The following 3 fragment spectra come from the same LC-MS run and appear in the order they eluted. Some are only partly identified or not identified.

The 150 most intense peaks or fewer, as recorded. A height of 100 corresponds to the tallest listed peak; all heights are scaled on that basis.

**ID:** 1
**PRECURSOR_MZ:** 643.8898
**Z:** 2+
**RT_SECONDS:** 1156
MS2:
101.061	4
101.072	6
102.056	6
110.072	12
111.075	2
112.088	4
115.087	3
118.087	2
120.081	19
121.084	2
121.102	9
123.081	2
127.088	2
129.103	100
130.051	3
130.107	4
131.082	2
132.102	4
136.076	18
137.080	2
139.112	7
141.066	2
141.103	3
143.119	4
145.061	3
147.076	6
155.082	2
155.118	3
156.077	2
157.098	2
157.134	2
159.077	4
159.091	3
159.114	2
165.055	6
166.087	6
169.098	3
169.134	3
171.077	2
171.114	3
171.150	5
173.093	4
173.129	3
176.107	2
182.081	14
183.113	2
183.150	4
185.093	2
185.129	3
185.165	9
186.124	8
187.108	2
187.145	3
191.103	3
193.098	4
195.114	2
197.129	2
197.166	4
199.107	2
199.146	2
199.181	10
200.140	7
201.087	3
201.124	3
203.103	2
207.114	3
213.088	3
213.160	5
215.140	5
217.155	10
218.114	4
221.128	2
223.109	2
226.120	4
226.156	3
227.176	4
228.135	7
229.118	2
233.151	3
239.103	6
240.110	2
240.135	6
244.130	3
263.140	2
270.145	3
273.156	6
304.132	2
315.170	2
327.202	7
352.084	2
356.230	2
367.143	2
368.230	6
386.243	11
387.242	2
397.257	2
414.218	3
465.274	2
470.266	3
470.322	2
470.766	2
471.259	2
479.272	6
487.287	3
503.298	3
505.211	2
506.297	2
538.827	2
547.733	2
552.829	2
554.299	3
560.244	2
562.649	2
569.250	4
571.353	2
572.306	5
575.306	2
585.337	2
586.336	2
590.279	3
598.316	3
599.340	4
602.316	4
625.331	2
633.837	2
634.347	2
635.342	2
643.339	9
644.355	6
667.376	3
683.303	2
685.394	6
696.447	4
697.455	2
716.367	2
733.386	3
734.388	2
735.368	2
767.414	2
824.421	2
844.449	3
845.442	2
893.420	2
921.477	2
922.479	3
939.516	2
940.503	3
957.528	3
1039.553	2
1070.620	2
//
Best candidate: SGKLTDNKLIVV (0.90)
Modified residues: none; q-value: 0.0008; Residues whose order the peaks leave open: S1-G2
Fragment ions:
118.087 y1+
217.155 y2+
145.061 b2+
273.156 b3+
386.243 b4+
487.287 b5+
602.316 b6+
716.367 b7+
844.449 b8+
957.528 b9+
479.272 b9++
1070.620 b10+
199.146 y2-H2O+
368.230 b4-H2O+
470.266 b5-NH3+
414.218 b8-NH3++
939.516 b9-H2O+
940.503 b9-NH3+

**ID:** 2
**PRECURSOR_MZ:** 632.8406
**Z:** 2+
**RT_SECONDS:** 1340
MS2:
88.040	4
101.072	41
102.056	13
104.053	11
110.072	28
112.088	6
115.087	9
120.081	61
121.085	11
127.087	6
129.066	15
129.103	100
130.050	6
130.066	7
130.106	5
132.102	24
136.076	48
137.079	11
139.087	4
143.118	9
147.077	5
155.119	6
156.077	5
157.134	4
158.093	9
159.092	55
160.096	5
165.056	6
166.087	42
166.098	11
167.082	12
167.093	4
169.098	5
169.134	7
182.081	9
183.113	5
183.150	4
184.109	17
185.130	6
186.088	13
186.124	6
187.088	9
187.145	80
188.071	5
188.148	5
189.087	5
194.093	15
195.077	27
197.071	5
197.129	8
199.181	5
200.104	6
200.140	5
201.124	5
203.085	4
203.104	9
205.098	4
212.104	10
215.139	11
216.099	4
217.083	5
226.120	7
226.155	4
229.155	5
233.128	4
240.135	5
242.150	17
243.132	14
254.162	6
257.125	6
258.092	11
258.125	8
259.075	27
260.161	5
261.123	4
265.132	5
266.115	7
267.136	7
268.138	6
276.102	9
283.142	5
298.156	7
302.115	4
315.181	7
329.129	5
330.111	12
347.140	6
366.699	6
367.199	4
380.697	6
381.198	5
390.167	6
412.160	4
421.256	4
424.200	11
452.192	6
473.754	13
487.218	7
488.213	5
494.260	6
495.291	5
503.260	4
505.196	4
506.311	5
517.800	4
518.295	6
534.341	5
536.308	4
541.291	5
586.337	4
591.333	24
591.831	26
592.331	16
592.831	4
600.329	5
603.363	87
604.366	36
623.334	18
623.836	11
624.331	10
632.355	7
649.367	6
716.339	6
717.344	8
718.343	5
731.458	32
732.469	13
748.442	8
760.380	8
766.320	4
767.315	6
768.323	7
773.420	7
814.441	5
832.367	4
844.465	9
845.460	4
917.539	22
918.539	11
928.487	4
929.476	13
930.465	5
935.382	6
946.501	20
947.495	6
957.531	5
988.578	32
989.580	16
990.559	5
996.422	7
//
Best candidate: QM[+15.9949]AWKPRLAF picked at isotope +1 (0.99)
Modified residues: oxidation on M2; Residues whose order the peaks leave open: Q1-M2, R7-A9
Fragment ions:
166.087 y1+
506.311 y4+
603.363 y5+
731.458 y6+
917.539 y7+
988.578 y8+
276.102 b2+
347.140 b3+
586.337 y5-NH3+
212.104 b2-CH4SO+
258.092 b2-H2O+
259.075 b2-NH3+
283.142 b3-CH4SO+
329.129 b3-H2O+
330.111 b3-NH3+
541.291 b9-NH3++
101.072 a1+
623.334 precursor-H2O++
104.053 imm M
112.088 imm R-NH3
120.081 imm F
159.092 imm W
121.085 imm F isotope
160.096 imm W isotope
604.366 y5+ isotope
623.836 precursor-H2O++ isotope
918.539 y7+ isotope
989.580 y8+ isotope

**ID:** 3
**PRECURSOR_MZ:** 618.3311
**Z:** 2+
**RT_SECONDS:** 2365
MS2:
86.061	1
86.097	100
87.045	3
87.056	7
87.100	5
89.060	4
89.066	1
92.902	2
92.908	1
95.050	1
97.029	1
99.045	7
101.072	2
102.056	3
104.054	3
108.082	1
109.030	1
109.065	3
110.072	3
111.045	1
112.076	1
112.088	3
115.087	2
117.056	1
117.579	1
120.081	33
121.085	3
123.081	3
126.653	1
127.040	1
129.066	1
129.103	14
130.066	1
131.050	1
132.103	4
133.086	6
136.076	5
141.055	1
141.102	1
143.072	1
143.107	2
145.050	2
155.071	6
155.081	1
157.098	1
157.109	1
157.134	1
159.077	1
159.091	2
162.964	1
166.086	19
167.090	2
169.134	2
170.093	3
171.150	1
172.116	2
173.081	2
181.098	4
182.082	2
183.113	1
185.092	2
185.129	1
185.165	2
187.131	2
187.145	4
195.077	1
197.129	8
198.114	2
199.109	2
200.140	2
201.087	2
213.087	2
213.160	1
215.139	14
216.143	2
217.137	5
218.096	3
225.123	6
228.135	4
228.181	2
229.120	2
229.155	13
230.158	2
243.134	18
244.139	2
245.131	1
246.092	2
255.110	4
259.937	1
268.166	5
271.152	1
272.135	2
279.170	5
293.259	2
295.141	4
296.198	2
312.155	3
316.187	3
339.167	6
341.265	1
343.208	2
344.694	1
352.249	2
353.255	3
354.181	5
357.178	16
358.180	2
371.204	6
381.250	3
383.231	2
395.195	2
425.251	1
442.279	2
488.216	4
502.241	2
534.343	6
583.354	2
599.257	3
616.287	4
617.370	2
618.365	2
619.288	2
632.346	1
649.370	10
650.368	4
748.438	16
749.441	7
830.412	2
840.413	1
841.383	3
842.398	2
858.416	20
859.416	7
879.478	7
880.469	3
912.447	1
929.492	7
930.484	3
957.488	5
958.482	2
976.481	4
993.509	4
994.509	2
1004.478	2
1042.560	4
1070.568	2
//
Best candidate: [+27.9949]-TINMVDRVLF (0.80)
Fragment ions:
166.086 y1+
279.170 y2+
534.343 y4+
649.370 y5+
748.438 y6+
879.478 y7+
243.134 b2+
357.178 b3+
488.216 b4+
858.416 b7+
957.488 b8+
1070.568 b9+
632.346 y5-NH3+
225.123 b2-H2O+
339.167 b3-H2O+
840.413 b7-H2O+
841.383 b7-NH3+
102.056 a1+
215.139 a2+
929.492 a8+
185.165 int VL-CO
200.140 int IN-CO
213.160 int VL
218.096 int NM-CO
228.135 int IN
244.139 int DR-CO
246.092 int NM
272.135 int DR
371.204 int VDR
86.097 imm L/I
87.056 imm N
104.054 imm M
112.088 imm R-NH3
120.081 imm F
87.100 imm L/I isotope
121.085 imm F isotope
167.090 y1+ isotope
216.143 a2+ isotope
358.180 b3+ isotope
650.368 y5+ isotope
749.441 y6+ isotope
859.416 b7+ isotope
958.482 b8+ isotope

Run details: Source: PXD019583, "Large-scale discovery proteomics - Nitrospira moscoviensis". Derived from Nitrospira moscoviensis. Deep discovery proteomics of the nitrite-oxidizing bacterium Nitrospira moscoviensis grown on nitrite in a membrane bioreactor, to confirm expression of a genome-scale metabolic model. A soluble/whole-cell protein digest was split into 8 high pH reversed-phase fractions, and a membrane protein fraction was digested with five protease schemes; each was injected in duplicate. Digestion: chymotrypsin. Note that the instrument was Q Exactive.